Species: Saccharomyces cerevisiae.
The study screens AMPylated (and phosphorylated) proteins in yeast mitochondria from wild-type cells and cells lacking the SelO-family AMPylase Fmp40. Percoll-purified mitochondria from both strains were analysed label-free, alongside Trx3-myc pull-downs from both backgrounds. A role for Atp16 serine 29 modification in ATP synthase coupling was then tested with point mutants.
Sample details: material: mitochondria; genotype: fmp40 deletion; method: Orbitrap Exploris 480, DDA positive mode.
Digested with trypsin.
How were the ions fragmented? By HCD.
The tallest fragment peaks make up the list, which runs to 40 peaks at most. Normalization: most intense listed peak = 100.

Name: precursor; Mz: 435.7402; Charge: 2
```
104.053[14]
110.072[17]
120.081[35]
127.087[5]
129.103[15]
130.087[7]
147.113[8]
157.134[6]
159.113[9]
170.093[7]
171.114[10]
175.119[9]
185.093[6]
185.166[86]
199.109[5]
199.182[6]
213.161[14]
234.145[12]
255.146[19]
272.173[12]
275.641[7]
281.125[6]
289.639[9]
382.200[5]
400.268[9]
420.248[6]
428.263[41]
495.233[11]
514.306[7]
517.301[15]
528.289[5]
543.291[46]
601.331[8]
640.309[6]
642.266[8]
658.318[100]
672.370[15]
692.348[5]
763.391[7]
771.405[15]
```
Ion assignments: 175.119 -> y1, 185.166 -> a2, 213.161 -> b2, 255.146 -> y2-NH3, 272.173 -> y2, 428.263 -> y4, 543.291 -> y5, 640.309 -> y6-H2O, 658.318 -> y6, 771.405 -> y7
Interpretation: VIDN[Deamidated]GVPR
Conf.: confident, 99%
Modifications: deamidation on N4; Intensity explained: 55%; Bonds covered: 6 of 7; Protein: Uncharacterized ABC transporter ATP-binding protein YDR061W (YDR061W, Q12298); Location: 364-371